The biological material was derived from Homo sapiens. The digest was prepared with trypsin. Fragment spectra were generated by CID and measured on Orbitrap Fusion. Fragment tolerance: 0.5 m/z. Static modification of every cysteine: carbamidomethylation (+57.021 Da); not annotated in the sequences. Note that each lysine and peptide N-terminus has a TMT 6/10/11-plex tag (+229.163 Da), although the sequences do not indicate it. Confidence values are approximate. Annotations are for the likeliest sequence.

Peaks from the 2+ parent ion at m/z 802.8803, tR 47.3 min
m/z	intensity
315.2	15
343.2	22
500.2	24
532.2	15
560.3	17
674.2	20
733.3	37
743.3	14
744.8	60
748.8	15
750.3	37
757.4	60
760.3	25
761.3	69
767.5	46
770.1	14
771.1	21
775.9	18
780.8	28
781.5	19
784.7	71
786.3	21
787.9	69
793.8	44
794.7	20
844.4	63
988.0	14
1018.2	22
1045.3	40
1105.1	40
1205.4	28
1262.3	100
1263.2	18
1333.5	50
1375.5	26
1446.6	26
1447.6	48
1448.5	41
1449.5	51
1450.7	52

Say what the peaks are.
315.2 (a(1)), 343.2 (b(1)), 500.2 (y(4)), 532.2 (a(3)), 560.3 (b(3)), 674.2 (b(5)), 743.3 (b(6)-18), 761.3 (b(6)), 793.8 (parent-18^2), 844.4 (y(7)), 1018.2 (b(8)), 1045.3 (y(10)), 1205.4 (y(11)), 1262.3 (y(12)), 1263.2 (y(12) M+1), 1333.5 (b(11))

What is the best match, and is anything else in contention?
  LGCGGSPCSPMPR [very high, 99%]

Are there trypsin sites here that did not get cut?
Zero missed sites.

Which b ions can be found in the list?
b1, b3, b5, b6, b8 and b11.

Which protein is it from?
Multiple epidermal growth factor-like domains protein 8 (MEGF8, Q7Z7M0), residues 1908 to 1920.

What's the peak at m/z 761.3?
What appears at m/z 761.3 is b(6), namely the first 6 residues (LGCGGS), charge 1+.